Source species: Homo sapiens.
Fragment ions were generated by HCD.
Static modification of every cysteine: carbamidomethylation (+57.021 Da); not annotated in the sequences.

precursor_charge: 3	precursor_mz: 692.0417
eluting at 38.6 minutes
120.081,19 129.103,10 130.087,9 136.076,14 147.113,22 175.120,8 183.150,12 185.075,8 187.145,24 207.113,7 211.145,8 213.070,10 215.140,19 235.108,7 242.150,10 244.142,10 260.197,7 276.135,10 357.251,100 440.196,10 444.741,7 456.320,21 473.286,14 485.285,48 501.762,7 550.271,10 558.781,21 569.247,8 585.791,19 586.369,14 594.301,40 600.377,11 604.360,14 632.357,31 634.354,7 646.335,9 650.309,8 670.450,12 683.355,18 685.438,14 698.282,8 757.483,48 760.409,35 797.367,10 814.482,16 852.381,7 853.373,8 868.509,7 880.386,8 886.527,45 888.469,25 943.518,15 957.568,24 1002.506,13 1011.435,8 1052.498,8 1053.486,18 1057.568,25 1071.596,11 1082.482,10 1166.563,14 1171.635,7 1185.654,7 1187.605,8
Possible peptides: {"SRLQFQQNNAESTIVPIK as its M+1 isotope": 0.90}
Modifications: none
Chemical formula: C90H149N27O29
Intensity explained: 69%
Backbone bonds with an ion: 14 of 17
From protein: Low-density lipoprotein receptor class A domain-containing protein 4 (LDLRAD4, O15165)
Location: 279-296
Taxon: Homo sapiens
Measured neutral mass: 2073.103 Da (M+1 peak)
Stretches of unproven order: S1-R2, L3-Q4, T13-I14
Peak labels: 120.081 F immonium | 129.103 y1-H2O | 130.087 y1-NH3 | 147.113 y1 | 183.150 int(PI-CO) | 187.145 int(TI-CO) | 211.145 int(PI) | 215.140 int(TI) | 242.150 int(LQ) | 244.142 b2 | 260.197 y2 | 276.135 int(QF) | 357.251 y3 | 444.741 b7 2+ | 456.320 y4 | 485.285 b4 | 501.762 b8 2+ | 550.271 b9-NH3 2+ | 558.781 b9 2+ | 585.791 b10-NH3 2+ | 594.301 b10 2+ | 604.360 a5 | 632.357 b5 | 650.309 b11-NH3 2+ | 670.450 y6 | 757.483 y7 | 760.409 b6 | 868.509 y8-H2O | 886.527 y8 | 888.469 b7 | 957.568 y9 | 1002.506 b8 | 1071.596 y10 | 1185.654 y11 | 1187.605 b10